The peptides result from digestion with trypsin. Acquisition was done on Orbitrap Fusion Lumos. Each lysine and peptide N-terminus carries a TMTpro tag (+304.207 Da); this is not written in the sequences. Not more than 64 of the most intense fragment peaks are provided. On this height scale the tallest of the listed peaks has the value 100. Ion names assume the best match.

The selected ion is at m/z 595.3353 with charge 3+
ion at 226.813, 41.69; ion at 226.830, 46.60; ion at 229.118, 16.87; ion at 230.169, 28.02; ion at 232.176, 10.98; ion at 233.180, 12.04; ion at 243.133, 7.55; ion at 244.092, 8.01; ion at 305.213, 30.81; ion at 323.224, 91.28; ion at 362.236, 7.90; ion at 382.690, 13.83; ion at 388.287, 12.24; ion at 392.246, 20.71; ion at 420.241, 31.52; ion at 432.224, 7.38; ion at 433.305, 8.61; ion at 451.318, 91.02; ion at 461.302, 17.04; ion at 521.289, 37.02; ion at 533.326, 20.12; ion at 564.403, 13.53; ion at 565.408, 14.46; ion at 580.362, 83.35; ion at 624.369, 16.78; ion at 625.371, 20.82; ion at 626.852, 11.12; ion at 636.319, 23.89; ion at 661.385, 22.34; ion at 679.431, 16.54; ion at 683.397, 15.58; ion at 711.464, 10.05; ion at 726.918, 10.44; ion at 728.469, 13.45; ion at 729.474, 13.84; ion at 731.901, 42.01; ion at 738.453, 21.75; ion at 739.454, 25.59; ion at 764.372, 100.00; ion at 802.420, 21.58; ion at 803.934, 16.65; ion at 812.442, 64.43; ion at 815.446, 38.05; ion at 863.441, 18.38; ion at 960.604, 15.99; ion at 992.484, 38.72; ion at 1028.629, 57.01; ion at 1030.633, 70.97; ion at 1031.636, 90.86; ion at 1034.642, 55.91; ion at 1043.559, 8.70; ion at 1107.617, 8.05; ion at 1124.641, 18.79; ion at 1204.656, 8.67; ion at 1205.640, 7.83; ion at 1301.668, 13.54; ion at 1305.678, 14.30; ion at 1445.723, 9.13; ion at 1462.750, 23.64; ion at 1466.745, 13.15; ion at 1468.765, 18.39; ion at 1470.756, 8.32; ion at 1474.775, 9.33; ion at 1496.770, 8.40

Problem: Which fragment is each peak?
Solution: 451.32 -> y1+ +K, 580.36 -> y2+ +E, 679.43 -> y3+ +V, 392.25 -> b1+ +S, 521.29 -> b2+ +E, 636.32 -> b3+ +D, 764.37 -> b4+ +Q, 863.44 -> b5+ +V, 992.48 -> b6+ +E, 305.21 -> whole tag

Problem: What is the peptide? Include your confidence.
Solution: SEDQVELVEK
Estimated confidence: 99%
Could also be: none in contention

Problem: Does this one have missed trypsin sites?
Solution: Count: 0.